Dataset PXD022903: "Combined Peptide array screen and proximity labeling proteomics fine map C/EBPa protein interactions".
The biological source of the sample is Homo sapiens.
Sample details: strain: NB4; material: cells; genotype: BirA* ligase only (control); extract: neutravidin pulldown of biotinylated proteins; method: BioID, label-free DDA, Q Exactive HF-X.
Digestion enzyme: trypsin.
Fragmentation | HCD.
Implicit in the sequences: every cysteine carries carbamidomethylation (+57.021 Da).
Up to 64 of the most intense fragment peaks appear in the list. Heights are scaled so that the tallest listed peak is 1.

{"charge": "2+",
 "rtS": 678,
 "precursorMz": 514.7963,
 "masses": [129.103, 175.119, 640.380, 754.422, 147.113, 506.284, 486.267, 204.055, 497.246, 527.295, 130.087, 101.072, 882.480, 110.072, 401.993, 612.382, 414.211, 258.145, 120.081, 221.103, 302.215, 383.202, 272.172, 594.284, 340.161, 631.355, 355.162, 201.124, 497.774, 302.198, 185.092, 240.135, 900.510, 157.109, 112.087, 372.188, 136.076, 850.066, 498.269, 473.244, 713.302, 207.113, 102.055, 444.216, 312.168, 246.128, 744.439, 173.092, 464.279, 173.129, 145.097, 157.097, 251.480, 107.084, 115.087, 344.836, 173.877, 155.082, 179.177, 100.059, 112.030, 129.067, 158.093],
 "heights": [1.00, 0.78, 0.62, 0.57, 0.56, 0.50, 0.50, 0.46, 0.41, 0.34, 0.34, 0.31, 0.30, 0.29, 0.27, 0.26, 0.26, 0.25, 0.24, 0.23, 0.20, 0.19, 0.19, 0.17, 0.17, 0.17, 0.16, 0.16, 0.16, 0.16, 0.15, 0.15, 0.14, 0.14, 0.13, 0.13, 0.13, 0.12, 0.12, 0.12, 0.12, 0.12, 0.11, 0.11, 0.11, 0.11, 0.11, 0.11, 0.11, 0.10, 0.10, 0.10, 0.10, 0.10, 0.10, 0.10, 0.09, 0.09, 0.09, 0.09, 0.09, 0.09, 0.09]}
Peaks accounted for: y1 +K = 147.11, b3 +RQE = 414.21, b4 +L = 527.30, b5 +L = 640.38, b6 +N = 754.42, b7 +Q = 882.48, y1-18 = 129.10, y1-17 = 130.09, y2-17 = 258.15, y3-17 = 372.19, a5 = 612.38, precursor-17(2+) = 506.28, immonium Q = 101.07, immonium E = 102.06, immonium R-17 = 112.09
Hits:
  RQELLNQK, near certain, 99%
Formula: C43H77N15O14
Theoretical neutral mass: 1027.5774 Da
Error: +0.6 ppm
Bonds covered: 5 of 7
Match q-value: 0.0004
Protein match: Intersectin-2 (ITSN2, Q9NZM3)
Protein positions: 467-474
Organism: Homo sapiens
Precursor neutral mass: 1027.578 Da